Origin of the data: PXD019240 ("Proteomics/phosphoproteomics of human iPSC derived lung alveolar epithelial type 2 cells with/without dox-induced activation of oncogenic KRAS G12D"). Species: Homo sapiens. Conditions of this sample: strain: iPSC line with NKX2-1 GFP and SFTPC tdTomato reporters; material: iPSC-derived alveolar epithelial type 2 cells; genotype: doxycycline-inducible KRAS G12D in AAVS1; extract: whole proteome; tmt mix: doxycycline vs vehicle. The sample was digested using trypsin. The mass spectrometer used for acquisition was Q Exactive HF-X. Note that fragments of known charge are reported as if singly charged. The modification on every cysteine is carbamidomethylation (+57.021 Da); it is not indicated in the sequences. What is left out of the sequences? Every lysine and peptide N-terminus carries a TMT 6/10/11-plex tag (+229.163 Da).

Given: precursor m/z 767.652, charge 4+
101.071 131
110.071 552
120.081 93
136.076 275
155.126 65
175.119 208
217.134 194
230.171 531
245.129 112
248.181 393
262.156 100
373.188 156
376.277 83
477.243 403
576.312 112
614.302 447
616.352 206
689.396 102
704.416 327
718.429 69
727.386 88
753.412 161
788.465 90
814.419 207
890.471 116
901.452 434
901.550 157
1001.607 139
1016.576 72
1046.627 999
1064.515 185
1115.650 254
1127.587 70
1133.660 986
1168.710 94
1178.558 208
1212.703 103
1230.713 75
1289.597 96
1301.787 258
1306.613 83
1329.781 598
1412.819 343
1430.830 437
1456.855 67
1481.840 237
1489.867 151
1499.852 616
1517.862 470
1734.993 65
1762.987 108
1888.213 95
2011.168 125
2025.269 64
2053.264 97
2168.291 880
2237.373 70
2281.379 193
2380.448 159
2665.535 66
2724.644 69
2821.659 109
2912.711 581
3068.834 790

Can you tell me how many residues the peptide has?
The peptide is 24 residues long.

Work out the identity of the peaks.
175.12: y1 +R | 477.24: y4 +SQS | 614.30: y5 +H | 727.39: y6 +I | 814.42: y7 +S | 901.45: y8 +S | 1064.52: y9 +Y | 1178.56: y10 +N | 1306.61: y11 +Q | 1046.63: b6 | 1133.66: b7 +S | 1230.71: b8 +P | 1329.78: b9 +V | 1430.83: b10 +T | 1517.86: b11 +S | 1127.59: b17(2+) | 373.19: y3-NH3 | 1289.60: y11-NH3 | 1115.65: b7-H2O | 1212.70: b8-H2O | 1412.82: b10-H2O | 1499.85: b11-H2O | 1301.79: a9 | 1489.87: a11 | 217.13: int(PF-CO) | 245.13: int(PF) | 101.07: immonium Q | 110.07: immonium H | 120.08: immonium F | 136.08: immonium Y | 230.17: cleaved tag

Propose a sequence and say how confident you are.
SLSKGDSPVTSPFQNYSSIHSQSR, very strong, 99%

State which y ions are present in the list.
y1, y4, y5, y6, y7, y8, y9, y10 and y11.

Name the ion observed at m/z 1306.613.
The peak at m/z 1306.613 comes from y11, that is, the last 11 residues (QNYSSIHSQSR), charge 1+.

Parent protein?
Anaphase-promoting complex subunit 1 (ANAPC1, Q9H1A4), residues 307 to 330.

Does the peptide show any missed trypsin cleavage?
The number of missed sites is 1: after K4.